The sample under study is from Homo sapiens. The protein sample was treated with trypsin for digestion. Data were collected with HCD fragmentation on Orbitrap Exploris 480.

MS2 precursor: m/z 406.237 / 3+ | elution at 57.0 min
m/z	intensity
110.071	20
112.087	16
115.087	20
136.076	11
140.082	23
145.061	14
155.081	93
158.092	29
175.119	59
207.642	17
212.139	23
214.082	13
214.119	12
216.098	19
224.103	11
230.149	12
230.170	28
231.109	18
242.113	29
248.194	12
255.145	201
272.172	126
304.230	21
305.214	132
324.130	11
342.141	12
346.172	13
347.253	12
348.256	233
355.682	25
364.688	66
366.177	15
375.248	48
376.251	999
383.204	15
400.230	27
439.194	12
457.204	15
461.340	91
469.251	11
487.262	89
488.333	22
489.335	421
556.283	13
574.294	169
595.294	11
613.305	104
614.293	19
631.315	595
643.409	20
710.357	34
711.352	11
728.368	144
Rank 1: (+304.21)-ALPGSSQPR (secure)
PTMs: a TMTpro tag on the N-terminus | Elemental formula: C46[13C]7H90N14[15N]2O16 | Calculated mass: 1215.6896 Da | Bond coverage: 8 of 8 | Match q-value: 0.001 | Protein: LIM domain-binding protein 3 (LDB3, O75112) | Residues: 185-193 | Protein's organism: Homo sapiens | Observed mass: 1215.689 Da | Stretches of unproven order: none
Fragment annotation:
- imm(R-17), 112.09
- int GS, 145.06
- int PG, 155.08
- y(1)-17, 158.09
- y(1), 175.12
- int SQ, 216.10
- int PGS-18, 224.10
- int PGS, 242.11
- y(2)-17, 255.15
- y(2), 272.17
- tag ion, 305.21
- a(1), 348.26
- y(7)-18^2+, 355.68
- y(7)^2+, 364.69
- b(1), 376.25
- y(3)-17, 383.20
- y(3), 400.23
- int PGSSQ, 457.20
- a(2), 461.34
- y(4)-18, 469.25
- y(4), 487.26
- b(2), 489.34
- y(5)-18, 556.28
- y(5), 574.29
- y(6)-18, 613.31
- y(6)-17, 614.29
- y(6), 631.32
- b(4), 643.41
- y(7)-18, 710.36
- y(7), 728.37